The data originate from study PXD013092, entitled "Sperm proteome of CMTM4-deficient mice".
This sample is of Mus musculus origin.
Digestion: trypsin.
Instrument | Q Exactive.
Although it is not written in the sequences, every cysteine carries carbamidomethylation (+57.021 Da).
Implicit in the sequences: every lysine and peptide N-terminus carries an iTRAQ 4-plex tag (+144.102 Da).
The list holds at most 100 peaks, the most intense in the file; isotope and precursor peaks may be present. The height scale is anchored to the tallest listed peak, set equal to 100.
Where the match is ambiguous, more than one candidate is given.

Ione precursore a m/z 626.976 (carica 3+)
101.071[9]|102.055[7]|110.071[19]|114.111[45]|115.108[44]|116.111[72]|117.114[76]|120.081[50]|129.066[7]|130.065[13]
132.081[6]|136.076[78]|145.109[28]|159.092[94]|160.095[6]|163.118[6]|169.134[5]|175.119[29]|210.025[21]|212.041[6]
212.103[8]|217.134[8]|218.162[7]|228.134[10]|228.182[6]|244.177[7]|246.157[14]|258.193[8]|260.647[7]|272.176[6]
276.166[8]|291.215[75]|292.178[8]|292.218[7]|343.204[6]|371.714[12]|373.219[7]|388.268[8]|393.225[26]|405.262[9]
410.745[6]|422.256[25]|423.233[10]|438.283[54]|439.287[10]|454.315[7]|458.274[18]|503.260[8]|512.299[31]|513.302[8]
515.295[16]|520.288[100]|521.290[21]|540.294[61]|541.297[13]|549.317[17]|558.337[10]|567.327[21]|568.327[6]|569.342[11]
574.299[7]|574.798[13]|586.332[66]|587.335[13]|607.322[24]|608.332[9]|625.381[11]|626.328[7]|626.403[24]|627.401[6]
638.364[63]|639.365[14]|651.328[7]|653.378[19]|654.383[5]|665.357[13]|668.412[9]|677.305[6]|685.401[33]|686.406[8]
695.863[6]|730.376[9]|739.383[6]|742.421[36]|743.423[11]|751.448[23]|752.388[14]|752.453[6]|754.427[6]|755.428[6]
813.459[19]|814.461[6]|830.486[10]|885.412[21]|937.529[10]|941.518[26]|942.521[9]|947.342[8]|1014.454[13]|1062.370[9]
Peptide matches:
  FLSDYDELSGWMK [0.95]
Modified residues: only the fixed ones
Calculated monoisotopic mass: 1877.9113 Da
Cleavages seen: 9 of 12
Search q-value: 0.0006
Taxon: Mus musculus
Precursor neutral mass: 1877.906 Da
Ions assigned: 159.092 (imm(W)), 136.076 (imm(Y)), 117.114 (reporter), 291.215 (y1), 116.111 (reporter), 120.081 (imm(F)), 114.111 (reporter), 115.108 (reporter), 145.109 (intact tag), 422.256 (y2), 607.322 (b4), 885.412 (b6), 752.388 (y5), 1014.454 (b7), 665.357 (y4), 405.262 (b2), 292.178 (b1), 102.055 (imm(E)), 292.218 (y1 iso1), 160.095 (imm(W) iso1)